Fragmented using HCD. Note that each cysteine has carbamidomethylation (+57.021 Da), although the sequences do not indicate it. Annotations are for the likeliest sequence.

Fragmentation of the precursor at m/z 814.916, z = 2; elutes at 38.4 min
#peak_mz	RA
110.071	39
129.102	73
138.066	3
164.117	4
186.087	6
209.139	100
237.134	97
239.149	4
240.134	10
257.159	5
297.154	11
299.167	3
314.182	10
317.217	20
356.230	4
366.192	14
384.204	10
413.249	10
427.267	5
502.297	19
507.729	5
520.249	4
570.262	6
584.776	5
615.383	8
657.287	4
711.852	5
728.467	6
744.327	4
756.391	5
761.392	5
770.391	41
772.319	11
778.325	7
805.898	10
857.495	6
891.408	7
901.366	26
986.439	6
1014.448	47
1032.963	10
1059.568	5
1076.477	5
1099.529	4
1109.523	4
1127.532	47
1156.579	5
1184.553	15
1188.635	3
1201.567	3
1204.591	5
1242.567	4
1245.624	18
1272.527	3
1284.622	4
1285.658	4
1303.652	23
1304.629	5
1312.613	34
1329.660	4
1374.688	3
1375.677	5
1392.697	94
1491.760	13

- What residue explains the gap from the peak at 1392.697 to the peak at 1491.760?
  Gap of 99.063 observed, consistent with residue mass 99.068 for valine (V).

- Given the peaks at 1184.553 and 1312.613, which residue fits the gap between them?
  Observed 128.060, residue mass 128.059, matched to glutamine (Q).

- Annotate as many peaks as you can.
  y3 +KVA: 317.217
y5 +GQ: 502.297
y6 +I: 615.383
y7 +L: 728.467
y10 +SDE: 1059.568
y12 +GE: 1245.624
y13 +F: 1392.697
y14 +V: 1491.760
b2 +HV: 237.134
b3 +F: 384.204
b5 +GE: 570.262
b7 +SD: 772.319
b8 +E: 901.366
b9 +L: 1014.448
b9^2: 507.729
b10 +I: 1127.532
b11 +G: 1184.553
b12 +Q: 1312.613
b14^2 +KV: 770.391
y4-H2O: 427.267
y13-H2O: 1374.688
y13-NH3: 1375.677
b3-H2O: 366.192
b10-H2O: 1109.523
b13-H2O^2: 711.852
b14-H2O^2: 761.392
a2: 209.139
a7: 744.327
a12: 1284.622
int GQ: 186.087
int QK: 257.159
int IGQ: 299.167
int GQK: 314.182
int QKV: 356.230
int GQKV: 413.249
imm. H: 110.071

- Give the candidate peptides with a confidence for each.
  HVFGESDELIGQKVA, 99%

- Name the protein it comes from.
  Triosephosphate isomerase (TPI1, P60174), residues 101 to 115.